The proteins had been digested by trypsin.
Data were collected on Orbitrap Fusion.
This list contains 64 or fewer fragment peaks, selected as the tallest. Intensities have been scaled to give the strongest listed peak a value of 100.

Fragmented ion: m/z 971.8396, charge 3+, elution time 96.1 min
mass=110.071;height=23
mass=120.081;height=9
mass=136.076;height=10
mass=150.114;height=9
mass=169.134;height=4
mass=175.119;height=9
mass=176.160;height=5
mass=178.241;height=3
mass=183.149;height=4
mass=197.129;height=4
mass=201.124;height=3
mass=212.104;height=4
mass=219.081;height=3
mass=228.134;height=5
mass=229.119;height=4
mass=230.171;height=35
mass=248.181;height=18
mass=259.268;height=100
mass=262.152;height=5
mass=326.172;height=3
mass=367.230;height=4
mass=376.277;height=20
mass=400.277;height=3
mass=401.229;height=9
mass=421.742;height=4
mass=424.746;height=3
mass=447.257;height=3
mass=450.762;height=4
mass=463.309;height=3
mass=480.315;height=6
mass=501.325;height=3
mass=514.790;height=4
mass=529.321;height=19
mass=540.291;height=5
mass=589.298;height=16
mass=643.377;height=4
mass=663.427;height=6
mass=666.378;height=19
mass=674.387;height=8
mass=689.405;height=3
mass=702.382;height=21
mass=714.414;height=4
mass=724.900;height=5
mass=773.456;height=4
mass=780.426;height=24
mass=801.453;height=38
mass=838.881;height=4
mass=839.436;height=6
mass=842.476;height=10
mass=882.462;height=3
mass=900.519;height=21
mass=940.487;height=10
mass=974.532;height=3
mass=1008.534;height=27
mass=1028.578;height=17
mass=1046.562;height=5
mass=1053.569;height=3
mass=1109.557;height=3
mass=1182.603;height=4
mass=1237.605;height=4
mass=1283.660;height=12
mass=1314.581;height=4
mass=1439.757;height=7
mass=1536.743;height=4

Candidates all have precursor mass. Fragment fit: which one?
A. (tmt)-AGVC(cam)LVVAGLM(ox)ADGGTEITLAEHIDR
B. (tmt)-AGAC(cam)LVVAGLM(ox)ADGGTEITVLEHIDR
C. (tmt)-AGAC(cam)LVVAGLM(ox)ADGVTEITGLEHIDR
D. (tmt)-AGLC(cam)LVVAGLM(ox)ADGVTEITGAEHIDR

The answer is (tmt)-AGAC(cam)LVVAGLM(ox)ADGVTEITGLEHIDR, option C. Per candidate, the matched b and y ions number 2 for A, 8 for B, 13 for C and 2 for D.

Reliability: high, 99%
Assigned peaks: immonium H 110.071; y(1) 175.119; int(VAG) 228.134; intact tag 230.171; y(4) 540.291; b(4) 589.298; a(5) 674.387; b(5) 702.382; a(6) 773.456; b(6) 801.453; y(7) 839.436; b(7) 900.519; y(8) 940.487; b(9) 1028.578; y(9) 1053.569; y(10) 1182.603; y(11) 1283.660; y(13) 1439.757